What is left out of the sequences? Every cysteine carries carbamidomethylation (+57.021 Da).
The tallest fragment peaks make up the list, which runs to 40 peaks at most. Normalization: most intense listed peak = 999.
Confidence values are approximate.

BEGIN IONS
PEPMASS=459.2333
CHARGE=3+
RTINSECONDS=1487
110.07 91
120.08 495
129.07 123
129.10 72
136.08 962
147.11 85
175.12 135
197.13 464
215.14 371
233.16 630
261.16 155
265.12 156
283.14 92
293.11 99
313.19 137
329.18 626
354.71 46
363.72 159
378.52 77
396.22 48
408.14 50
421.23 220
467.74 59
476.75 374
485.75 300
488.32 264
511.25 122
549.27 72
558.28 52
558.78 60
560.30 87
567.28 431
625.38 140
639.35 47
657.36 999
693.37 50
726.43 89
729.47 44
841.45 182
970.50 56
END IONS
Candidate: EIYEDTHSLLR
Estimated confidence: near certain, 99%
Modified residues: none
Theoretical neutral mass: 1374.6779 Da
Intensity explained: 50%
Residues whose order the peaks leave open: E1-I2, S8-L10
What each peak is: 175.12 y1; 488.32 y4; 625.38 y5; 313.19 y5++; 726.43 y6; 363.72 y6++; 841.45 y7; 421.23 y7++; 970.50 y8; 485.75 y8++; 567.28 y9++; 378.52 y9+++; 354.71 y6-H2O++; 476.75 y8-H2O++; 558.28 y9-H2O++; 215.14 a2; 265.12 int. YE-CO; 293.11 int. YE; 408.14 int. YED; 110.07 imm(H); 136.08 imm(Y)

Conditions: The specimen is from Scophthalmus maximus. Experimental condition: material: liver lipid droplets; time: 48 hours post-injection; treatment: PBS injection (control). For digestion, trypsin was used. Instrument: Q Exactive HF; fragmentation: HCD.